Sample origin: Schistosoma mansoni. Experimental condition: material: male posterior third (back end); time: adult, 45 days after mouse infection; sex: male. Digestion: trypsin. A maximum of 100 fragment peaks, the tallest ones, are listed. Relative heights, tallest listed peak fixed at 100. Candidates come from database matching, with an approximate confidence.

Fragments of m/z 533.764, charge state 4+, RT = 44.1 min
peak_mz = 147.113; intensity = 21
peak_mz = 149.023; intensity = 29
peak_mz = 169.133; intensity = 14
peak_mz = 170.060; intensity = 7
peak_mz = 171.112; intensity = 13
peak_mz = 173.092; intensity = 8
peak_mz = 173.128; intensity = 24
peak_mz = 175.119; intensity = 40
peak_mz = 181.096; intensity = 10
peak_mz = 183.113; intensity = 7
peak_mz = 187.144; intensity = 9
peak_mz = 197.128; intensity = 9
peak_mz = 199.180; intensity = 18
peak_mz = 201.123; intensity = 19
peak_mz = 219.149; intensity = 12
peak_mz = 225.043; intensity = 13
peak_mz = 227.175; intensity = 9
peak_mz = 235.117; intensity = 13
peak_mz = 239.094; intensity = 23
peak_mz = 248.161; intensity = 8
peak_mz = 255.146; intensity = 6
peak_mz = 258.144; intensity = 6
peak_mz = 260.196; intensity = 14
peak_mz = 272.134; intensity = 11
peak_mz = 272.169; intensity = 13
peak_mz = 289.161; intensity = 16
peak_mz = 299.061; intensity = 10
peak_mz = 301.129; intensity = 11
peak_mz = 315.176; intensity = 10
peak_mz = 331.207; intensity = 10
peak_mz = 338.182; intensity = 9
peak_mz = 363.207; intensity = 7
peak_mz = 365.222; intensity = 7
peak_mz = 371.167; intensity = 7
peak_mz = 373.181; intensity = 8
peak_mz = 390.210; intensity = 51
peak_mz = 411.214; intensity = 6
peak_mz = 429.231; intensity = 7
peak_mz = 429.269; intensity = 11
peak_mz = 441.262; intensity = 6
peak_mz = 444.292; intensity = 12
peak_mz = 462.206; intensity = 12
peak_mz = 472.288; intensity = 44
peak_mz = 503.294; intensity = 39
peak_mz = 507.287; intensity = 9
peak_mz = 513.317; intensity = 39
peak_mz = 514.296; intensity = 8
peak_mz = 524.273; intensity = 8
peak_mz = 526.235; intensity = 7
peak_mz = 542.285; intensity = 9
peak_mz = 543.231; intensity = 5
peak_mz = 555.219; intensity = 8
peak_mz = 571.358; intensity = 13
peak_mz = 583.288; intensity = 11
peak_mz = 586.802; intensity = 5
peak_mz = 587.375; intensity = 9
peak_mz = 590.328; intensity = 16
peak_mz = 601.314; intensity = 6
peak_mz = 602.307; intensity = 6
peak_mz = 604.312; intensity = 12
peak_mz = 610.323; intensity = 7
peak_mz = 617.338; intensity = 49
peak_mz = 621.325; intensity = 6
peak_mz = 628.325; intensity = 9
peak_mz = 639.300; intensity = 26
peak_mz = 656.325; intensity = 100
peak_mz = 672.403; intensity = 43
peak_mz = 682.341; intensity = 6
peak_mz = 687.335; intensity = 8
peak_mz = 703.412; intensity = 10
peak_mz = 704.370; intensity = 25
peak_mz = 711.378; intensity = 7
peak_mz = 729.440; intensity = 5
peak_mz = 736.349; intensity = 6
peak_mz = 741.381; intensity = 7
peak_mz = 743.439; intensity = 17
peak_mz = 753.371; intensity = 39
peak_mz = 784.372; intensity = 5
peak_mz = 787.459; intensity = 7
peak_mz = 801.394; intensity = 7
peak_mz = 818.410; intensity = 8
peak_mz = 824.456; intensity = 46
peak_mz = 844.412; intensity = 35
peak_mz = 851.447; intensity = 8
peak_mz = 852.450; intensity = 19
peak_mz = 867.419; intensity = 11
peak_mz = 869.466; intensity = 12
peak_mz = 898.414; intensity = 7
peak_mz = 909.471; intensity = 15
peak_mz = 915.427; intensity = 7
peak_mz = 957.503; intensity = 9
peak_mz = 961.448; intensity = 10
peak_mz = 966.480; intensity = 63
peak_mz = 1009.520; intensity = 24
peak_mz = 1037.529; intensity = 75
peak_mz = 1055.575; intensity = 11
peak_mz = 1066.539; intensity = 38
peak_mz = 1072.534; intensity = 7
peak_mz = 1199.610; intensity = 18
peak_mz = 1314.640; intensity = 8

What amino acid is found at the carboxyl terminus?
Arginine [R].

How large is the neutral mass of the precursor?
2131.027 Da, found by subtracting 1.00728 from the m/z and multiplying the difference by 4.

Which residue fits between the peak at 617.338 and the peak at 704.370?
Peak-to-peak difference 87.032; matches serine (S), residue mass 87.032.

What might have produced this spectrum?
LGPHHNPVGGAYNNSNLTNR [confident, 99%]

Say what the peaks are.
b(2) 171.112, y(1) 175.119, y(2)-NH3 272.134, y(2) 289.161, y(3)-NH3 373.181, y(3) 390.210, y(4) 503.294, b(5)-H2O 524.273, b(5) 542.285, y(5) 617.338, b(6)-NH3 639.300, b(6) 656.325, internal-PHHNPV 682.341, y(6)-NH3 687.335, y(6) 704.370, b(7)-NH3 736.349, b(7) 753.371, y(7)-NH3 801.394, y(7) 818.410, a(8) 824.456, b(8) 852.450, b(9) 909.471, y(8)-NH3 915.427, b(10) 966.480, b(11) 1037.529, b(13) 1314.640